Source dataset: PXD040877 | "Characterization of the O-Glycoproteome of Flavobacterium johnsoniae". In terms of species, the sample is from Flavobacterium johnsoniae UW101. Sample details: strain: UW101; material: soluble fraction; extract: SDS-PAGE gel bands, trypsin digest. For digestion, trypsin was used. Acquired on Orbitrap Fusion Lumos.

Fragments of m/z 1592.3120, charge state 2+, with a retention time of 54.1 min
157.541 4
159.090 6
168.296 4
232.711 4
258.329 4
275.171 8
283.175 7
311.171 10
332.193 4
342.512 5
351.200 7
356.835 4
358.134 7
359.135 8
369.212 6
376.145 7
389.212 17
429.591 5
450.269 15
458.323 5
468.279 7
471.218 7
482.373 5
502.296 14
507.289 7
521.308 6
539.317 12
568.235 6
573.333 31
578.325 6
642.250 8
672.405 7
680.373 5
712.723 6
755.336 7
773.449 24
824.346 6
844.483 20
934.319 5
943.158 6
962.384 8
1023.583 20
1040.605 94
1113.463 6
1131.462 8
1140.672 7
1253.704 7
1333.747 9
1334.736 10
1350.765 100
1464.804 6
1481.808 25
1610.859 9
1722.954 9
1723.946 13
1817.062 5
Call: SSNSIDGWDSVLSILQMPGGVPVATVALNGAK (good)
Molecular formula: C139H227N37O46S
Monoisotopic mass: 3182.6282 Da
Precursor error: -5.9 ppm
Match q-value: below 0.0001
Residues the ladder does not order: S1-S4, I5-D9, S10-I14, L15-Q16, G19-V21, P22-V23, G30-K32
Peak labels:
- 1350.77: y15
- 1040.61: y11
- 573.33: y6
- 1481.81: y16
- 773.45: y8
- 1023.58: y11-17
- 844.48: y9
- 389.21: y4
- 502.30: y5
- 1723.95: y18 iso1
- 539.32: internal-PVATVA
- 311.17: internal-PGGV
- 1333.75: y15-17
- 1722.95: y18
- 962.38: b9
- 359.14: internal-DGW
- 1131.46: b11-17
- 275.17: y3
- 507.29: internal-PGGVPV
- 1253.70: y14
- 376.15: b4
- 468.28: internal-PVATV
- 672.41: y7
- 471.22: b5-18
- 358.13: b4-18
- 369.21: internal-PVAT
- 159.09: W immonium